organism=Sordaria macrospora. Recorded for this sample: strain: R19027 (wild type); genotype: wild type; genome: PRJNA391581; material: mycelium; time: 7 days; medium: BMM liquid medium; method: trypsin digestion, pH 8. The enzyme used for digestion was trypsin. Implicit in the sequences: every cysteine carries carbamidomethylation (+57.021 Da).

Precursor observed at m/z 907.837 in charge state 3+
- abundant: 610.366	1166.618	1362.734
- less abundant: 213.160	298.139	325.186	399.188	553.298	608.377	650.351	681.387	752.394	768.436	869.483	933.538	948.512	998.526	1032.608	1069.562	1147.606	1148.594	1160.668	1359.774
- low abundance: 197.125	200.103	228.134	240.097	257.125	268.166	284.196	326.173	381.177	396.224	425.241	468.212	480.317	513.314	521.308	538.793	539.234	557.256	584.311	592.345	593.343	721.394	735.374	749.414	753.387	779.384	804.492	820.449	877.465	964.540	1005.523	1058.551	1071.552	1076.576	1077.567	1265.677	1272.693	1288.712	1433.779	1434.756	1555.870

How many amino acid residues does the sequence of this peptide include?
The peptide has 26 residues.

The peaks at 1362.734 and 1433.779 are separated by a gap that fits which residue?
Spacing 71.045 -> alanine (A), residue mass 71.037.

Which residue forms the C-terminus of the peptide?
The residue is arginine (R).

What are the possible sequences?
LVAPVQPVEVQQAPVPAETSAPPQIR [99%]

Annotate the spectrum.
internal-QA (200.103); b2 (213.160); internal-VQ (228.134); internal-QQ (257.125); internal-VAP (268.166); b3 (284.196); internal-PAE (298.139); internal-PVQ (325.186); internal-PVE (326.173); internal-APVQ (396.224); internal-PAET (399.188); internal-PVEV (425.241); b5 (480.317); y4 (513.314); internal-PVQPV (521.308); internal-PVEVQ (553.298); internal-PAETSA (557.256); y5-17 (593.343); b6 (608.377); y5 (610.366); internal-PVQPVE (650.351); y7 (768.436); b8 (804.492); y8 (869.483); b9 (933.538); y9 (998.526); b10 (1032.608); y10 (1069.562); y11-18 (1148.594); b11 (1160.668); y11 (1166.618); y12 (1265.677); b12 (1288.712); y13 (1362.734); y14 (1433.779); b15 (1555.870)

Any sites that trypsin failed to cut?
The peptide contains none.

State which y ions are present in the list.
y4, y5, y7, y8, y9, y10, y11, y12, y13 and y14.

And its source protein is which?
EDC4-like protein pdc1 beta-propeller domain-containing protein (SMACR_04128, A0A8S8ZG54), residues 1032 to 1057.